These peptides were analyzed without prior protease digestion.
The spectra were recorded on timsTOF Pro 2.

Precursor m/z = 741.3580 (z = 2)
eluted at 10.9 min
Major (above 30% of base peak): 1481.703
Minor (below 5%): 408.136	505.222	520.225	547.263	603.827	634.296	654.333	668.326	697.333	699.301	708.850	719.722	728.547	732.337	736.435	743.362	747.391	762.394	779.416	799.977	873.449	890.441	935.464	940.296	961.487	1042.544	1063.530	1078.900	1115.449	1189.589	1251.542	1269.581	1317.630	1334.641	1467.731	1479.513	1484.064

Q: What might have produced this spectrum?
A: YEDIAQKSKAEAE
Match probability: 99%

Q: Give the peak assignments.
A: y5 (547.26), y6 (634.30), y7 (762.39), y8 (890.44), y9 (961.49), y11 (1189.59), b3 (408.14), b9 (1063.53), b12 (1334.64), b12-NH3 (1317.63), p-H2O 2+ (732.34), p (1481.70)

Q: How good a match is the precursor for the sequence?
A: The calculated m/z comes out at 741.3596, for an error of -2.1 ppm.